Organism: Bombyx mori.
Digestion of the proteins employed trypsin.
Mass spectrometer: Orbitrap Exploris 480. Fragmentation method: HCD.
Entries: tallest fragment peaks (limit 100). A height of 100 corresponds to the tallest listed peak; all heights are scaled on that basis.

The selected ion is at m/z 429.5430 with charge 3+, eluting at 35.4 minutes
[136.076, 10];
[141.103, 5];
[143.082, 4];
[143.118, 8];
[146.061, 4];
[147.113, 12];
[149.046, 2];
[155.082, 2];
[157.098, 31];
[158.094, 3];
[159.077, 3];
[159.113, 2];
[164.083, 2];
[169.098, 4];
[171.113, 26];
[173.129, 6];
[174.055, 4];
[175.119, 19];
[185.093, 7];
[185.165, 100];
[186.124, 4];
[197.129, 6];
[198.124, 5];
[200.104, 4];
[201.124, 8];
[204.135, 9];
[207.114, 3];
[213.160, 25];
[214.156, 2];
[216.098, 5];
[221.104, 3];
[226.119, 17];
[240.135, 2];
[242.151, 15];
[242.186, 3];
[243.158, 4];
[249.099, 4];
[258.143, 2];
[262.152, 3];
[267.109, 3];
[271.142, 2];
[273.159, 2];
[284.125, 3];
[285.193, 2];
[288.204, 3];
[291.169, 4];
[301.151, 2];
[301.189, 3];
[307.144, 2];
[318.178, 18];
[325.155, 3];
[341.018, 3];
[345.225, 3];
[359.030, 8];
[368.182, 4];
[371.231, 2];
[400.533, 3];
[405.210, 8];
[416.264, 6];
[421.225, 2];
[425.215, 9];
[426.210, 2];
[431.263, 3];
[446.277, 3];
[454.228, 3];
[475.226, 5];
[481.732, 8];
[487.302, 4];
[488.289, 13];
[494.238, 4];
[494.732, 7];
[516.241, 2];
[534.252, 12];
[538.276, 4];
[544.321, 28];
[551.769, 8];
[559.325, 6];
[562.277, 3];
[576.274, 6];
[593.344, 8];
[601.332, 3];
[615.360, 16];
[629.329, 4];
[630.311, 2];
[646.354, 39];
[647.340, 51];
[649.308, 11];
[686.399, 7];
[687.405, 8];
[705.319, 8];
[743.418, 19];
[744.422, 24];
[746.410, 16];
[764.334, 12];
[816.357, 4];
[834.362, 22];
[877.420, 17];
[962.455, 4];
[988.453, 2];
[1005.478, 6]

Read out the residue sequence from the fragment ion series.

Precursor m/z 429.5430, charge 3+, neutral mass 1285.607 Da.

y series read C-terminus first; origin at water plus a proton (19.018):
y1 175.119: +156.101 = R
y2 262.152: +87.033 = S
y3 425.215: +163.063 = Y
y4 562.277: +137.062 = H
y5 649.308: +87.031 = S
y6 764.334: +115.026 = D
y7 877.420: +113.086 = L/I
y8 1005.478: +128.058 = Q
MH+ - last y ion: 281.14 = a stretch that the mass alone does not identify

From these steps alone: [gap 281.14]QLDSHYSR. Mass does not tell L from I, so L stands for either.

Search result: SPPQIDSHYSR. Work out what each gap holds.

281.14 Da is SPP, whose residues add up to 281.138.
The whole peptide comes to 1285.605 Da, against 1285.607 measured.

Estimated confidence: 0.99
Annotation: immonium Y 136.076, a2 157.098, y1-17 158.094, y1 175.119, b2 185.093, y2 262.152, y5^2+ 325.155, y9^3+ 368.182, y10^3+ 400.533, y3 425.215, y8-18^2+ 494.238, y8-17^2+ 494.732, y9^2+ 551.769, y4 562.277, y5 649.308, y6 764.334, y7 877.420, y8-17 988.453, y8 1005.478